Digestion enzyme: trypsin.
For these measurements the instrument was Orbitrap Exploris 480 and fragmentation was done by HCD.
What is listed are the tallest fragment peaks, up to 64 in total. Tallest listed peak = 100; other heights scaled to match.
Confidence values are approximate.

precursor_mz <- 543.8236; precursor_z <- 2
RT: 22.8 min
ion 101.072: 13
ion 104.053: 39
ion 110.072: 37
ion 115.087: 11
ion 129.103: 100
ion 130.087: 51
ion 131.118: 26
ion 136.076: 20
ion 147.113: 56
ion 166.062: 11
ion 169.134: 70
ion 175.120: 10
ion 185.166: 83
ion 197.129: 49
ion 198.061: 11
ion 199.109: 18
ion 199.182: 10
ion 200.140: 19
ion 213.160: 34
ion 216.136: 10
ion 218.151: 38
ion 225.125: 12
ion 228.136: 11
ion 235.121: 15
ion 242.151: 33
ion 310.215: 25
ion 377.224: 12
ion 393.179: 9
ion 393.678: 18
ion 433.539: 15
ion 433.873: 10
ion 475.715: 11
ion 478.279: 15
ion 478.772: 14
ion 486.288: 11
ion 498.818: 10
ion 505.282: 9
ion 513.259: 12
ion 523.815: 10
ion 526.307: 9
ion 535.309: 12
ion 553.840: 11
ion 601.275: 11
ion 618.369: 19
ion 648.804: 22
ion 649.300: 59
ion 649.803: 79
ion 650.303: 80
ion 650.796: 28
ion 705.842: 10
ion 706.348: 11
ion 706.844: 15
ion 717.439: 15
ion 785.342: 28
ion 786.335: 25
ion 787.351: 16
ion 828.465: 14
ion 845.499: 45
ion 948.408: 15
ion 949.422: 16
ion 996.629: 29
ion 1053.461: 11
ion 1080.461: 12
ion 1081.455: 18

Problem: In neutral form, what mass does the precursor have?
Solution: Neutral mass: 1085.633 Da; formula: (m/z − 1.00728) × 2.

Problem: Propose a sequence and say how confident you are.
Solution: {"LQQVLQMVK": 0.99}

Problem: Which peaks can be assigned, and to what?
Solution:
147.11 → y(1)
377.22 → y(3)
505.28 → y(4)
618.37 → y(5)
717.44 → y(6)
845.50 → y(7)
242.15 → b(2)
129.10 → y(1)-H2O
130.09 → y(1)-NH3
828.47 → y(7)-NH3
478.77 → y(8)-NH3++
225.13 → b(2)-NH3
535.31 → p-NH3++
101.07 → imm(Q)
104.05 → imm(M)

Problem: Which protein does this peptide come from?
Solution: FlxA-like protein (DEACI_2792, A0A8S0Y4X2), residues 64 to 72.

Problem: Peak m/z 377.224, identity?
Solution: That's y(3) at m/z 377.224, in other words the last 3 residues (MVK), charge 1+.

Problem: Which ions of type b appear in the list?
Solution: b2.

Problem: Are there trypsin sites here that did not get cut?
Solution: Zero missed sites.